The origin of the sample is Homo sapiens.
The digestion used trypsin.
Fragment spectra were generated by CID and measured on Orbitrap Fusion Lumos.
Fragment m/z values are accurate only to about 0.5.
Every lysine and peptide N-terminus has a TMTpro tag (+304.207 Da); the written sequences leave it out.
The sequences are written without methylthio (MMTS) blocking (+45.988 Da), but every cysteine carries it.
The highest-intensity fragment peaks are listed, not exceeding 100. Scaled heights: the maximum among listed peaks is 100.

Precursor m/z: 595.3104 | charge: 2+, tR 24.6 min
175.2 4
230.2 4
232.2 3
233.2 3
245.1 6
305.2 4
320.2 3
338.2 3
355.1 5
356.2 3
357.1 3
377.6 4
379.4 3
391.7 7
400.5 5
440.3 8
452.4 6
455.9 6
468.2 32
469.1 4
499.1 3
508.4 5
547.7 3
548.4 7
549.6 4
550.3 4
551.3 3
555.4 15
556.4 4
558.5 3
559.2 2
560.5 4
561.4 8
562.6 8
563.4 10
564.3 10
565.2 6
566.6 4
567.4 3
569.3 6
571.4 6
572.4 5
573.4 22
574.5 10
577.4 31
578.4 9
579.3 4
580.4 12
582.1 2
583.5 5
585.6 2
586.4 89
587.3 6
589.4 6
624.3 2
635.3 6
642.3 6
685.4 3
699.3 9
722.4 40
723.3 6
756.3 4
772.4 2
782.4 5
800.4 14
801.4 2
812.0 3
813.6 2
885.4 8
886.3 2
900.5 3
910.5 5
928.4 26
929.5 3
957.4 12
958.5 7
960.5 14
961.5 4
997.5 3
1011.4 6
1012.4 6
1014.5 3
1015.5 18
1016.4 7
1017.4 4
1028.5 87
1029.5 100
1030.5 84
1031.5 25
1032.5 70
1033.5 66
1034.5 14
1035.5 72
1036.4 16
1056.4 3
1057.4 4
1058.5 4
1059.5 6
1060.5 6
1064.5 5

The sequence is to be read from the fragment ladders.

The precursor's neutral mass is 1188.606 Da, given m/z 595.3104 and charge 2+.

y series, C-terminal residue first, counted from water plus a proton (19.018):
y1 175.2: +156.2 = R
y ion 635.3: +460.1 = a gap that this step does not resolve
y ion 722.4: +87.1 = S
Last y -> MH+ (whole peptide): 467.2 = Y with the terminal +304.21

b fragments, read from the N-terminus, starting with one proton (1.007):
b1 468.2: +467.2 = Y with the terminal +304.21
b2 555.4: +87.2 = S
b3 642.3: +86.9 = S
b4 699.3: +57.0 = G
b5 800.4: +101.1 = T
b6 928.4: +128.0 = Q
b7 1015.5: +87.1 = S
From the final b ion to the whole peptide (MH+ minus water): 156.1 = R

YSSGTQSR is the matched peptide, and its calculated mass is 1188.606 Da.

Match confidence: near certain
Fragment assignments:
m/z 175.2: y1
m/z 245.1: y2-NH3
m/z 440.3: a1
m/z 468.2: b1
m/z 469.1: b1 isotope
m/z 555.4: b2
m/z 556.4: b2 isotope
m/z 586.4: parent-H2O^2+
m/z 624.3: b3-H2O
m/z 635.3: y6
m/z 642.3: b3
m/z 699.3: b4
m/z 722.4: y7
m/z 723.3: y7 isotope
m/z 782.4: b5-H2O
m/z 800.4: b5
m/z 801.4: b5 isotope
m/z 910.5: b6-H2O
m/z 928.4: b6
m/z 929.5: b6 isotope
m/z 997.5: b7-H2O
m/z 1015.5: b7
m/z 1016.4: b7 isotope